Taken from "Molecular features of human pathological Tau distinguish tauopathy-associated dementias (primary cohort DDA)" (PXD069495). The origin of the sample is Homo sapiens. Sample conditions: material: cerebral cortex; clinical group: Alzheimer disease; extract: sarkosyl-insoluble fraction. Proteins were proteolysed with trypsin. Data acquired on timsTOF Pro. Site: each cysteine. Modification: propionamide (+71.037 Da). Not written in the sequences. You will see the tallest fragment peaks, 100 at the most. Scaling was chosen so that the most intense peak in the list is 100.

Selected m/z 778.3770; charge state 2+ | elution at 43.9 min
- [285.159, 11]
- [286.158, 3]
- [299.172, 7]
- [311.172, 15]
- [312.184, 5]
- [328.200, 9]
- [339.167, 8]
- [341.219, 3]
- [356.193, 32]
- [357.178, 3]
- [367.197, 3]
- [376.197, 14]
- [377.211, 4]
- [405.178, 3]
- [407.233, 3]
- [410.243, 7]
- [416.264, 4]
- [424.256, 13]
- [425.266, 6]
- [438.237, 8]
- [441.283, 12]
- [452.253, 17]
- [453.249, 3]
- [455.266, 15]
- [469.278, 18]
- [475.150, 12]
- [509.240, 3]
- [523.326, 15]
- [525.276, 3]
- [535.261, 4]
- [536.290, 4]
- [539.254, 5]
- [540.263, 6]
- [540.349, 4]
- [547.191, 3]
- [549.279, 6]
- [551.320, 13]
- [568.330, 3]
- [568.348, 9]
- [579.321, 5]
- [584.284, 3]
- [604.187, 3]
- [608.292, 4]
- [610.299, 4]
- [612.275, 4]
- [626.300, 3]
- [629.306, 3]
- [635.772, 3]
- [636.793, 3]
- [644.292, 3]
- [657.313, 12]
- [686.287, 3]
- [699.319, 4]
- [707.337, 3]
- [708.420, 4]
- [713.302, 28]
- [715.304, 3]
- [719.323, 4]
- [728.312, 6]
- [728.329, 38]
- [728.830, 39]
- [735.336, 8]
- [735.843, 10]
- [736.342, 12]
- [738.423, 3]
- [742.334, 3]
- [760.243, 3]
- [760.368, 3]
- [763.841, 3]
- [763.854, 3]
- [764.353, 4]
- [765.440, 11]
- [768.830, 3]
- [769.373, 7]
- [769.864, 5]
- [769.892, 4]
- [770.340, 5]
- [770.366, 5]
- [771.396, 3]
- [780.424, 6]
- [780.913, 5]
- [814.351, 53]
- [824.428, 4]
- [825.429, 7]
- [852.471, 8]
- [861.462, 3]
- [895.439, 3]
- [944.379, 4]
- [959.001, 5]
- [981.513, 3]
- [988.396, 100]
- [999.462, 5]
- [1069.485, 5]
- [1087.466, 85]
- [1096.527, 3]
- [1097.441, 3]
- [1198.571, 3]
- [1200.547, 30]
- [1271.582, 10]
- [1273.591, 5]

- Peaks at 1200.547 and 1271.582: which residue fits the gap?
  The spacing comes out at 71.035. That corresponds to alanine (A), residue mass 71.037.

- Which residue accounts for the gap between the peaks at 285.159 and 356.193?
  The distance between the peaks is 71.034, which fits the residue mass of alanine (A), 71.037.

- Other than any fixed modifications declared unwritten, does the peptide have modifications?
  None.

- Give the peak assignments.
  * 285.159 = b(3)
* 299.172 = NAL internal
* 328.200 = a(4)
* 339.167 = b(4)-NH3
* 356.193 = b(4)
* 376.197 = y(4)
* 441.283 = a(5)
* 452.253 = b(5)-NH3
* 469.278 = b(5)
* 539.254 = y(5)
* 540.349 = a(6)
* 551.320 = b(6)-NH3
* 568.348 = b(6)
* 713.302 = y(6)
* 769.373 = prec-H2O²⁺
* 769.864 = prec-NH3²⁺
* 770.366 = prec-NH3²⁺ isotope
* 814.351 = y(7)
* 825.429 = b(8)-H2O
* 988.396 = y(8)
* 999.462 = b(9)-H2O
* 1087.466 = y(9)
* 1200.547 = y(10)
* 1271.582 = y(11)

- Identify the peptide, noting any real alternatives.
  LGNALVCTCYGGSR
How sure: 0.99

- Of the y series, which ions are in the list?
  y4, y5, y6, y7, y8, y9, y10 and y11.

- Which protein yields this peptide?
  Fibronectin (FN1, P02751), residues 70 to 83.